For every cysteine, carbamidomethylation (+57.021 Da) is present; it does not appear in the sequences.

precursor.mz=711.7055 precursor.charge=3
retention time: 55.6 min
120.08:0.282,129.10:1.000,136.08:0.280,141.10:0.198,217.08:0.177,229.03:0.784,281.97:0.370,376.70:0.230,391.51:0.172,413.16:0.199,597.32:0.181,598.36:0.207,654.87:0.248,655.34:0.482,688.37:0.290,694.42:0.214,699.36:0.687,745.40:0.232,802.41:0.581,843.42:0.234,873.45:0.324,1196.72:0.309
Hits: {"KPSQDVPPPATAAAGGPPHPQL": "90%"}
Modified residues: none; Elemental formula: C95H149N27O29; Theoretical neutral mass: 2132.1015 Da; Share of listed intensity explained: 28%; Bond coverage: 6 of 21; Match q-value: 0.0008; Observed mass: 2132.095 Da; Residues the ladder does not order: K1-V6, P8-A13, P17-L22
Interpreted peaks: {"b7(2+)": 376.70, "b6": 655.34, "y6": 688.37, "y7": 745.40, "y8": 802.41, "y9": 873.45}

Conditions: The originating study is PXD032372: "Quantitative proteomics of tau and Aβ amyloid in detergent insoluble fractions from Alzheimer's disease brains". Source species: Homo sapiens. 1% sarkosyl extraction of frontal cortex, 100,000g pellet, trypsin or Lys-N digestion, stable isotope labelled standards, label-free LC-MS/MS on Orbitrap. Conditions of this sample: material: frontal cortex; clinical group: Alzheimer's disease. The digesting enzyme was Lys-N. Which instrument and fragmentation? Orbitrap Eclipse and HCD.